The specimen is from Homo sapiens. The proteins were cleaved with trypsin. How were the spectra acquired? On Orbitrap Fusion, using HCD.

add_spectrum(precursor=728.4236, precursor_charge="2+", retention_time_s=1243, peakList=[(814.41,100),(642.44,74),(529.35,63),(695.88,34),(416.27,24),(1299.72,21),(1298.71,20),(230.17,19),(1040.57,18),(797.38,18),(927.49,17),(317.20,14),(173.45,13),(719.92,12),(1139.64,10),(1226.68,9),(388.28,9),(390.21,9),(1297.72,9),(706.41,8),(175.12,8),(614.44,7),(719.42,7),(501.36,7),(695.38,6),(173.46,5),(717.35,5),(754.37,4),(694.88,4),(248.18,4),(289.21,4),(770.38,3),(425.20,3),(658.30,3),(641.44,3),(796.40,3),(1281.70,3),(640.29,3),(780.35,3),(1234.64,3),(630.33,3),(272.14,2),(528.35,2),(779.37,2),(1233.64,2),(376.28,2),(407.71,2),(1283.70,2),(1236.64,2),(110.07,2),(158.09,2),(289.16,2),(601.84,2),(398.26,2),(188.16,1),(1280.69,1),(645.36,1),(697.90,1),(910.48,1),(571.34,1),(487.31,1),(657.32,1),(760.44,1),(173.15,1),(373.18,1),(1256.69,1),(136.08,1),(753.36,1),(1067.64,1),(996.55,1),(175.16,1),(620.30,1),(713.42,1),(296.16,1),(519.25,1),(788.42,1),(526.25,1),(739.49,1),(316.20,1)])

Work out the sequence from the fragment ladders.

Precursor m/z = 728.4236, charge = 2+, neutral mass = 1454.833 Da.

y series (read from the C-terminus; start 19.018, water plus a proton):
y1 175.12: +156.10 = R
y2 289.16: +114.04 = N
y3 390.21: +101.05 = T
y4 519.25: +129.04 = E
y5 620.30: +101.05 = T
y6 717.35: +97.05 = P
y7 814.41: +97.06 = P
y8 927.49: +113.08 = L/I
y9 1040.57: +113.08 = L/I
y10 1139.64: +99.07 = V
Last y ion to whole peptide (MH+): 316.20 = S with the terminal +229.16

b ions: N-terminus first, starting mass one proton (1.007):
b1 317.20: +316.19 = S with the terminal +229.16
b2 416.27: +99.07 = V
b3 529.35: +113.08 = L/I
b4 642.44: +113.09 = L/I
b5 739.49: +97.05 = P

Assigned peptide [+229.1629]-SVLIPPTETNR, theoretical mass 1454.830 Da. Caveat: nothing in these steps tells L from I.

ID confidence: almost certain
Peak labels:
  814.41 y(7)
  642.44 b(4)
  529.35 b(3)
  416.27 b(2)
  230.17 whole tag
  1040.57 y(9)
  797.38 y(7)-NH3
  927.49 y(8)
  317.20 b(1)
  719.92 p-H2O 2+ iso1
  1139.64 y(10)
  388.28 a(2)
  390.21 y(3)
  175.12 y(1)
  614.44 a(4)
  719.42 p-H2O 2+
  501.36 a(3)
  717.35 y(6)
  289.21 a(1)
  425.20 int PPTE
  796.40 y(7)-H2O
  640.29 int PPTETN
  272.14 y(2)-NH3
  407.71 y(7) 2+
  158.09 y(1)-NH3
  289.16 y(2)
  398.26 b(2)-H2O
  373.18 y(3)-NH3
  620.30 y(5)
  296.16 int PPT
  519.25 y(4)
  526.25 int PPTET
  739.49 b(5)